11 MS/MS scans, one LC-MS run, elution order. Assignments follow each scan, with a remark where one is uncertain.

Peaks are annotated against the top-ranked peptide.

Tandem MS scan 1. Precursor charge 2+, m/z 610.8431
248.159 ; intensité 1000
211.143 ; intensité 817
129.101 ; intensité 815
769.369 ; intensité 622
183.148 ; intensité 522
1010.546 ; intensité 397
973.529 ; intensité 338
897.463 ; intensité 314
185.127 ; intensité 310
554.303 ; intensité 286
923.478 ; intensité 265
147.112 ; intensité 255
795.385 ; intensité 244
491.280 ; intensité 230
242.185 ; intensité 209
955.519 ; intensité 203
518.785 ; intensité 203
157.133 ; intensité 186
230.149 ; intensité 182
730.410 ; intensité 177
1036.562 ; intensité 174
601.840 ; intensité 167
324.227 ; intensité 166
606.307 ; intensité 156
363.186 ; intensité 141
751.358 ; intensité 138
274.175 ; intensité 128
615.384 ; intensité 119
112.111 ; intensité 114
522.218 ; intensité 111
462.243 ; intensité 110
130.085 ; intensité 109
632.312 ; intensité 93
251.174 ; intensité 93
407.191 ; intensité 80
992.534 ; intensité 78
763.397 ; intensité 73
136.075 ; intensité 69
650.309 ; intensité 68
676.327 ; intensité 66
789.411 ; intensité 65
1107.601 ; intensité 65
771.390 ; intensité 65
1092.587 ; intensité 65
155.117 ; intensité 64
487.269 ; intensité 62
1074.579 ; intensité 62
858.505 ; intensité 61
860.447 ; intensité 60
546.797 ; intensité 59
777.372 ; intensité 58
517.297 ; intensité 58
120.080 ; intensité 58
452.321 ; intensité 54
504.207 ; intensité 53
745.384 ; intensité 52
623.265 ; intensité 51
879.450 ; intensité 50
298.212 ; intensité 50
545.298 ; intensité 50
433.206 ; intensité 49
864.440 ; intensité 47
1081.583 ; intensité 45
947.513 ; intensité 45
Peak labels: -
Peptide candidates: unassigned

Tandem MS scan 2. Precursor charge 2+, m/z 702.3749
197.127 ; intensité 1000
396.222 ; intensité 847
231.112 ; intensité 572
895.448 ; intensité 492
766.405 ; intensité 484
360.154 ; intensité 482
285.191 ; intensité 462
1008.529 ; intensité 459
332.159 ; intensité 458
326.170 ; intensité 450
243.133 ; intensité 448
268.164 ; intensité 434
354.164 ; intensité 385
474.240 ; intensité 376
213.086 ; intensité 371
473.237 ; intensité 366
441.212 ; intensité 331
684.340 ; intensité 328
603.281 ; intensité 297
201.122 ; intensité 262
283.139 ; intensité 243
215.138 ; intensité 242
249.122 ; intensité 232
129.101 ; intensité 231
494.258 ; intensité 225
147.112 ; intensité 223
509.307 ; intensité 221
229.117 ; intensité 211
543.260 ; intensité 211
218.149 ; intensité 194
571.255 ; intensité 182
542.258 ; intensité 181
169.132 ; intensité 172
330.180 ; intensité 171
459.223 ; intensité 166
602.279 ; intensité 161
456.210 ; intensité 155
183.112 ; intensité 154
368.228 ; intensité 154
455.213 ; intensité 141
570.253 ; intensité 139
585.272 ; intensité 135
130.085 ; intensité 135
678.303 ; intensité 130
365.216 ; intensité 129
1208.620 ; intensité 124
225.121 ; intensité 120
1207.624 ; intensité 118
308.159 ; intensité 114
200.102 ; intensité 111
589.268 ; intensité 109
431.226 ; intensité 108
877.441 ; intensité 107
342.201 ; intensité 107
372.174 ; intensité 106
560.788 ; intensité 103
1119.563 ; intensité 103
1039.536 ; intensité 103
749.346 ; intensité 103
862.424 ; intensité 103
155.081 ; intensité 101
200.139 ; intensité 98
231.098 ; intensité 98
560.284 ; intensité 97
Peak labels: 147.112 (y1) | 218.149 (y2) | 365.216 (y3) | 494.258 (y4) | 766.405 (y7) | 895.448 (y8) | 1008.529 (y9) | 1207.624 (y11) | 197.127 (b2) | 268.164 (b3) | 396.222 (b4) | 509.307 (b5) | 1039.536 (b10) | 129.101 (y1-H2O) | 130.085 (y1-NH3) | 200.139 (y2-H2O) | 201.122 (y2-NH3) | 877.441 (y8-H2O) | 1119.563 (y10-NH3) | 560.284 (y10-NH3++) | 169.132 (a2) | 368.228 (a4) | 560.788 (y10-NH3++ M+1) | 1208.620 (y11 M+1)
Peptide candidates:
- (+26)-LGAQLEGSKEFAK (confidence 0.90)
Matched intensity: 41%
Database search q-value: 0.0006
Organism: Flavobacterium johnsoniae

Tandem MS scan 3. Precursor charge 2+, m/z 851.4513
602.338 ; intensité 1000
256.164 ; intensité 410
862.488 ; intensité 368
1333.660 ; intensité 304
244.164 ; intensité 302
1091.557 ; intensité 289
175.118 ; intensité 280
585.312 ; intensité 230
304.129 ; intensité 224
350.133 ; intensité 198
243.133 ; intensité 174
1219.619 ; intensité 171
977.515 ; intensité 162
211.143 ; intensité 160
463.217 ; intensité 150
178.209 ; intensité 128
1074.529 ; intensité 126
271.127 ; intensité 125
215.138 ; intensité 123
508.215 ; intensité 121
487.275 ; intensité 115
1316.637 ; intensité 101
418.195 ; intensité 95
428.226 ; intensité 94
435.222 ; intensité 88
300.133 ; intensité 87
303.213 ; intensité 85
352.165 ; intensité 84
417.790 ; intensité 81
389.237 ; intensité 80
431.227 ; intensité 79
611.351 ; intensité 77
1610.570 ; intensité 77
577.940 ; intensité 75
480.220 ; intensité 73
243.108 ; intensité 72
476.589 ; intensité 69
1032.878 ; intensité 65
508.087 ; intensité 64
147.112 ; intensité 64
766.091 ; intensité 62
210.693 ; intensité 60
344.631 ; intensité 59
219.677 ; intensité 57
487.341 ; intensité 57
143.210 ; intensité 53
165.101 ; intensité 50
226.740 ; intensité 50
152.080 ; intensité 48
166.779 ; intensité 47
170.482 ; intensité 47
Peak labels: 175.118 (y1) | 303.213 (y2) | 602.338 (y4) | 862.488 (y6) | 977.515 (y7) | 1091.557 (y8) | 1219.619 (y9) | 1333.660 (y10) | 256.164 (b3) | 611.351 (b6) | 487.275 (y3-H2O) | 585.312 (y4-NH3) | 1074.529 (y8-NH3) | 1316.637 (y10-NH3) | 211.143 (internal IP) | 243.108 (internal NQ) | 300.133 (internal PW(ox)) | 428.226 (internal PW(ox)K)
Peptide candidates:
- AALLNQNDFIPW(ox)KR (confidence 0.70)

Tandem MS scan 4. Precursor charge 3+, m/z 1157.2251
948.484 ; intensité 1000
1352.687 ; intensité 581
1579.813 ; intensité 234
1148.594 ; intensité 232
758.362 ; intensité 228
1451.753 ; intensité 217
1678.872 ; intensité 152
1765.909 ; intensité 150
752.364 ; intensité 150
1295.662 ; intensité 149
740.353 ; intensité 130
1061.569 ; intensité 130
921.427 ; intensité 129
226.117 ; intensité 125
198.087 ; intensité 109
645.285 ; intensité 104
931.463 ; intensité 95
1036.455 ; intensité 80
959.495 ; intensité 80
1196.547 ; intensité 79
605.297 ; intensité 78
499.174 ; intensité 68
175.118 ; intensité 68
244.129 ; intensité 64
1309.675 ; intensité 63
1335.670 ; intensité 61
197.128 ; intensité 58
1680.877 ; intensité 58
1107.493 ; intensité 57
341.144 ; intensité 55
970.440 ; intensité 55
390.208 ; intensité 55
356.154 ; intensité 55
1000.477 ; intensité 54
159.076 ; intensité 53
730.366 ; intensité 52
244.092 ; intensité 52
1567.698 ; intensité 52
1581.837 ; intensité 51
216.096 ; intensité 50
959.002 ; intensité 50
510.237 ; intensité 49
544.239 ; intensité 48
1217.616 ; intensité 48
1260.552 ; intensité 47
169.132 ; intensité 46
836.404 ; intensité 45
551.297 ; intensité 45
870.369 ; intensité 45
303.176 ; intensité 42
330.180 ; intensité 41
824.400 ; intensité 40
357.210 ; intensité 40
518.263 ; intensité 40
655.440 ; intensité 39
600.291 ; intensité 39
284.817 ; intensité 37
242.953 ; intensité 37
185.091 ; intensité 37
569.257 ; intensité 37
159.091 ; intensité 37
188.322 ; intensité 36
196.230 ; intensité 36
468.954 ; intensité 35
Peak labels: 175.118 (y1) | 303.176 (y2) | 390.208 (y3) | 518.263 (y4) | 605.297 (y5) | 752.364 (y6) | 948.484 (y8) | 1061.569 (y9) | 1148.594 (y10) | 1295.662 (y11) | 1352.687 (y12) | 1451.753 (y13) | 1579.813 (y14) | 1678.872 (y15) | 1765.909 (y16) | 159.076 (b2) | 216.096 (b3) | 645.285 (b7) | 758.362 (b8) | 921.427 (b9) | 1036.455 (b10) | 1107.493 (b11) | 931.463 (y8-NH3) | 1335.670 (y12-NH3) | 198.087 (b3-H2O) | 499.174 (b6-H2O) | 740.353 (b8-H2O) | 730.366 (a8) | 169.132 (internal PV-CO) | 185.091 (internal SP) | 197.128 (internal PV) | 226.117 (internal PQ) | 244.092 (internal GAD) | 244.129 (internal DK) | 357.210 (internal DKL)
Peptide candidates:
- GTGADDKLYN(deam)ASPQFHSVQVGFSIPVFSQSQR at M+1 (confidence 0.90)
Matched intensity: 78%
Organism: Flavobacterium johnsoniae

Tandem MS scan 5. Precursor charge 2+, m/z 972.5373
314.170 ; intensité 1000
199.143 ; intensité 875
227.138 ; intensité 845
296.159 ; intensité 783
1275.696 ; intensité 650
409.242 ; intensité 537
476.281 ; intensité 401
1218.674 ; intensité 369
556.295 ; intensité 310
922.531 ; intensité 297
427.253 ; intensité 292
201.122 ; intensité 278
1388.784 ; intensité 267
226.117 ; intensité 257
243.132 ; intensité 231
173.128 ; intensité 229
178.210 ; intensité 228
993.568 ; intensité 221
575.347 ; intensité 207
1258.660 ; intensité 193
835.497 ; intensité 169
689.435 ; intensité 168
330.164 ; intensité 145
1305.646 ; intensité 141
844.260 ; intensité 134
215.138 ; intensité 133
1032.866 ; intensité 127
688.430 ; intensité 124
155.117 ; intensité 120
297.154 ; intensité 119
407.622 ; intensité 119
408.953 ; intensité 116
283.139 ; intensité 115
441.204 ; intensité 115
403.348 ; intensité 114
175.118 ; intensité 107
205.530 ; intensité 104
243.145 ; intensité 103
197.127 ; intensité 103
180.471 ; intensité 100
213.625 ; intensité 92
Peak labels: 476.281 (y4) | 575.347 (y5) | 688.430 (y6) | 835.497 (y7) | 922.531 (y8) | 993.568 (y9) | 1218.674 (y11) | 1275.696 (y12) | 1388.784 (y13) | 227.138 (b2) | 314.170 (b3) | 427.253 (b4) | 556.295 (b5) | 296.159 (b3-H2O) | 409.242 (b4-H2O) | 199.143 (a2) | 173.128 (internal LS-CO) | 201.122 (internal LS) | 215.138 (internal LE-CO) | 226.117 (internal PQ) | 243.132 (internal LE) | 243.145 (internal NK) | 283.139 (internal GPQ) | 297.154 (internal PQA) | 330.164 (internal SLE)
Peptide candidates:
- (+26)-SLSLELGPQASFLVSNKK (confidence 0.90)
Matched intensity: 81%
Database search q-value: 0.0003
Organism: Flavobacterium johnsoniae

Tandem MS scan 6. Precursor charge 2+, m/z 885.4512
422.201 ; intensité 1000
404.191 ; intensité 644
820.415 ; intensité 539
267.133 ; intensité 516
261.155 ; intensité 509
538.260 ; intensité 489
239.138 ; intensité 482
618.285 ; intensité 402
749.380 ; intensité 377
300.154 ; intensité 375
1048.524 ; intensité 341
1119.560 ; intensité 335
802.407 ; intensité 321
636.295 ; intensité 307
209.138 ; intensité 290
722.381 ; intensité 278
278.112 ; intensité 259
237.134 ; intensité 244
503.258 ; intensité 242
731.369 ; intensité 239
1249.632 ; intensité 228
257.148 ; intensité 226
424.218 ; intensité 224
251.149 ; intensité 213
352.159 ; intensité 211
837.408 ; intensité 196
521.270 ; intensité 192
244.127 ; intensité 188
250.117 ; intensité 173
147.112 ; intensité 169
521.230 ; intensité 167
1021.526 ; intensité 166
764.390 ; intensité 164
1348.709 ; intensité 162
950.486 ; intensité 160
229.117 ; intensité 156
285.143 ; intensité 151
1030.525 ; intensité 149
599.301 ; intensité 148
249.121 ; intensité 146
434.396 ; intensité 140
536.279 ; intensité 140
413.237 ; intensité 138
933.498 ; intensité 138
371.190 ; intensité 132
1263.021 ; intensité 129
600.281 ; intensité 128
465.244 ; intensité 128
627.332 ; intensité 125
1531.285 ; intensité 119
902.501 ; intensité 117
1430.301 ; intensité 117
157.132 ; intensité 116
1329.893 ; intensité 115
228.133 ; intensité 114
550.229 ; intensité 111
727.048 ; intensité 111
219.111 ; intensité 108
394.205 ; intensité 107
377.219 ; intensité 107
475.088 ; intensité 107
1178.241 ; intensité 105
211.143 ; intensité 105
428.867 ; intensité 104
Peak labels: 147.112 (y1) | 261.155 (y2) | 424.218 (y3) | 538.260 (y4) | 722.381 (y6) | 837.408 (y7) | 950.486 (y8) | 1021.526 (y9) | 1249.632 (y11) | 1348.709 (y12) | 285.143 (b2) | 422.201 (b3) | 521.270 (b4) | 636.295 (b5) | 749.380 (b6) | 820.415 (b7) | 933.498 (b8) | 1048.524 (b9) | 1119.560 (b10) | 244.127 (y2-NH3) | 521.230 (y4-NH3) | 267.133 (b2-H2O) | 404.191 (b3-H2O) | 503.258 (b4-H2O) | 618.285 (b5-H2O) | 731.369 (b6-H2O) | 802.407 (b7-H2O) | 1030.525 (b9-H2O) | 257.148 (a2) | 394.205 (a3) | 209.138 (internal HV-CO) | 228.133 (internal IN) | 229.117 (internal DL) | 237.134 (internal HV) | 250.117 (internal NY-CO) | 251.149 (internal LH) | 278.112 (internal NY) | 300.154 (internal DLA) | 352.159 (internal HVD) | 371.190 (internal ALDA) | 413.237 (internal DLAL) | 465.244 (internal LHVD)
Peptide candidates:
- (ac)-ELHVDLALDAINYNK (confidence 0.70)

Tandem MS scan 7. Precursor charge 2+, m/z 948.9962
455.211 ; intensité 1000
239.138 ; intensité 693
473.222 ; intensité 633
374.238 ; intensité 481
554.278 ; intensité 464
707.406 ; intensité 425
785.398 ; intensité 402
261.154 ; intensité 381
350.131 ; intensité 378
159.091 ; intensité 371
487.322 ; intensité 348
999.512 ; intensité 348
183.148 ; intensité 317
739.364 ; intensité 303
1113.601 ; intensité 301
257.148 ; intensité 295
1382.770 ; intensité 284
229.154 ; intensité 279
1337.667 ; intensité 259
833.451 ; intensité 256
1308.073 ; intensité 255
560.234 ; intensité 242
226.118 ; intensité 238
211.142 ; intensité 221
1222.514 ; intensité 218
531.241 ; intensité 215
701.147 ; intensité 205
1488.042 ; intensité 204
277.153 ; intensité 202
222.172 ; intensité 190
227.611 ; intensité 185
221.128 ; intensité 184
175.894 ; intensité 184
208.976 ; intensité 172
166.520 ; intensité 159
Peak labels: 261.154 (y2) | 374.238 (y3) | 487.322 (y4) | 707.406 (y6) | 999.512 (y8) | 257.148 (b2) | 473.222 (b4) | 785.398 (b7) | 239.138 (b2-H2O) | 455.211 (b4-H2O) | 554.278 (b5-H2O) | 229.154 (a2) | 277.153 (internal IY) | 350.131 (internal YEG)
Peptide candidates:
- (ac)-ITDTVNVIYEGYLINK (confidence 0.90)
Matched intensity: 56%
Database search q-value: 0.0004
Organism: Flavobacterium johnsoniae

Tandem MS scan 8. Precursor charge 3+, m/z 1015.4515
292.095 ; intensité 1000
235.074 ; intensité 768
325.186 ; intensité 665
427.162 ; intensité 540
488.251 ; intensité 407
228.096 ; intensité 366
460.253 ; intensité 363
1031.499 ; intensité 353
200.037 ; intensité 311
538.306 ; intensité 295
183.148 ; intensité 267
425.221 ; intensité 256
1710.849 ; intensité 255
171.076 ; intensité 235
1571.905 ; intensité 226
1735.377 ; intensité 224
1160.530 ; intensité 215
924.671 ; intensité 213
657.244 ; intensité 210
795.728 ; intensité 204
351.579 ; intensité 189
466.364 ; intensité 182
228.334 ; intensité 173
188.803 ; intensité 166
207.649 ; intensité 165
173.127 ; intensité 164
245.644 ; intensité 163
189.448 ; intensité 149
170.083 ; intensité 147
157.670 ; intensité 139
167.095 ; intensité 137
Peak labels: 425.221 (y3) | 538.306 (y4) | 1031.499 (y8) | 1160.530 (y9) | 235.074 (b2) | 292.095 (b3) | 171.076 (b2-CH4SO) | 228.096 (b3-CH4SO) | 325.186 (internal PLN) | 488.251 (internal YPLN)
Peptide candidates:
- SM(ox)GYPLNYYDN(deam)TKGYVESFMQLMFK at M+1 (confidence 0.45)
- SM(ox)GYPLN(deam)YYDNTKGYVESFMQLMFK at M+1 (confidence 0.45)
Organism: Flavobacterium johnsoniae

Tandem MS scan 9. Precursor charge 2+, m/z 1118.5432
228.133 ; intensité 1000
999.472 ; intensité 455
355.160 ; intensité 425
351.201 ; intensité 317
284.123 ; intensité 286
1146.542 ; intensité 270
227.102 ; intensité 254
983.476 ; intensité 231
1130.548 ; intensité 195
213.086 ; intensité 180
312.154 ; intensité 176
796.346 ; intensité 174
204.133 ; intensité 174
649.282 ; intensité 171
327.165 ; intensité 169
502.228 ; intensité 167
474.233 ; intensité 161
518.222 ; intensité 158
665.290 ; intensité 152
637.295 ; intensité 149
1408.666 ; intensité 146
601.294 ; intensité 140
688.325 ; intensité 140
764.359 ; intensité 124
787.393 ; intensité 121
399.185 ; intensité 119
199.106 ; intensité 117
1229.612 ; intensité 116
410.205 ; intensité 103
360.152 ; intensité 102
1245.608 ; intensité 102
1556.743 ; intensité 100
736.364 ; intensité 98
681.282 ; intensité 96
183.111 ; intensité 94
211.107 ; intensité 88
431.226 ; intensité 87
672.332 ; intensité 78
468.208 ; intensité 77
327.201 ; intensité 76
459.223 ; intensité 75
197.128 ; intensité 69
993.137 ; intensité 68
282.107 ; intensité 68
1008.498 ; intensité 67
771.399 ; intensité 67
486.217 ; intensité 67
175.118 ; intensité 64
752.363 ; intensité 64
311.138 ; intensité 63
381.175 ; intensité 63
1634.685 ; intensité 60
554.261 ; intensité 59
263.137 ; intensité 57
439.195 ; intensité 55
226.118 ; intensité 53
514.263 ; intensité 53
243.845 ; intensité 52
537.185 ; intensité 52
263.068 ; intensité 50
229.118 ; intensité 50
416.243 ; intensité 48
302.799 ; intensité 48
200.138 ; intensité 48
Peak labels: -
Peptide candidates: no peptide assigned

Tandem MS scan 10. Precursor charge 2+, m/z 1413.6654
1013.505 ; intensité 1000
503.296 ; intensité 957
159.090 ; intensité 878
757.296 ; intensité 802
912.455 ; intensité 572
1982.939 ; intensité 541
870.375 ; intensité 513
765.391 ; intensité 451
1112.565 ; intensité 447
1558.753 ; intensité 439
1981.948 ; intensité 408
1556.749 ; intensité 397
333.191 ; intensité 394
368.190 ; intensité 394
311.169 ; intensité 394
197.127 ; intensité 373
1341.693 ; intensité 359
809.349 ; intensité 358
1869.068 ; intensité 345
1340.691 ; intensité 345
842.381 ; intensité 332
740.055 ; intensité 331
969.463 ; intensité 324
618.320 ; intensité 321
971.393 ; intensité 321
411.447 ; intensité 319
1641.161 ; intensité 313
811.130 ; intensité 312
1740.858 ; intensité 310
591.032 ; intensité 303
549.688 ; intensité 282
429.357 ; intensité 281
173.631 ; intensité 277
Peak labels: 333.191 (y2) | 503.296 (y4) | 618.320 (y5) | 765.391 (y6) | 912.455 (y7) | 1013.505 (y8) | 1112.565 (y9) | 1340.691 (y11) | 1556.749 (y13) | 1981.948 (y17) | 197.127 (internal PV) | 311.169 (internal PVN) | 159.090 (imm. W) | 1341.693 (y11 M+1) | 1982.939 (y17 M+1)
Peptide candidates:
- GTWNGQSLPVNDSEDIVTFFDGLWK at M+1 (confidence 0.85)
Matched intensity: 54%
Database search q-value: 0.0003
Organism: Flavobacterium johnsoniae

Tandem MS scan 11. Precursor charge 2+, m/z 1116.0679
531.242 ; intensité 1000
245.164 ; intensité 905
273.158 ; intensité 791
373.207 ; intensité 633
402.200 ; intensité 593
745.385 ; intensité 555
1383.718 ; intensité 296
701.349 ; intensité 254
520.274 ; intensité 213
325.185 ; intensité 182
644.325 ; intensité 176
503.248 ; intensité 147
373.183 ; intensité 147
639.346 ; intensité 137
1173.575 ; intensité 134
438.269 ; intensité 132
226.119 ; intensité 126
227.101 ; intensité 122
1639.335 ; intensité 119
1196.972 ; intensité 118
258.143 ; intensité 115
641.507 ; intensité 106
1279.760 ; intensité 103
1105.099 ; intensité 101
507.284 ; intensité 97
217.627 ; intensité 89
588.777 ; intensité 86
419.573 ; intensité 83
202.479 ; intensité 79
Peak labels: 373.207 (y3) | 520.274 (y4) | 745.385 (y6) | 1173.575 (y10) | 1383.718 (y12) | 273.158 (b2) | 402.200 (b3) | 531.242 (b4) | 644.325 (b5) | 701.349 (b6) | 258.143 (y2-H2O) | 503.248 (y4-NH3) | 245.164 (a2) | 226.119 (internal PQ) | 227.101 (internal PE) | 325.185 (internal PLN) | 373.183 (internal PQF) | 438.269 (internal PLNL) | 639.346 (internal PLNLSN)
Peptide candidates:
- (+26)-VFEELGFPLNLSNPQFPEK (confidence 0.90)
Matched intensity: 87%
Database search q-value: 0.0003
Organism: Flavobacterium johnsoniae

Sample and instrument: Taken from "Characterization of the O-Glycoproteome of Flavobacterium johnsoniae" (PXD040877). Source species: Flavobacterium johnsoniae UW101. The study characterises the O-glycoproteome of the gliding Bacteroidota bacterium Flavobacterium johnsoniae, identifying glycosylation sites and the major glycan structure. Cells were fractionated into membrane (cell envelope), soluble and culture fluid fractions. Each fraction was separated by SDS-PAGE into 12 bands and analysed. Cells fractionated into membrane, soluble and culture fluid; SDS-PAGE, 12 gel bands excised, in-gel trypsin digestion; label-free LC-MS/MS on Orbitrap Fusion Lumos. Recorded for this sample: strain: UW101; material: soluble fraction; extract: SDS-PAGE gel bands, trypsin digest. The protease here was trypsin. The spectra were recorded on Orbitrap Fusion Lumos.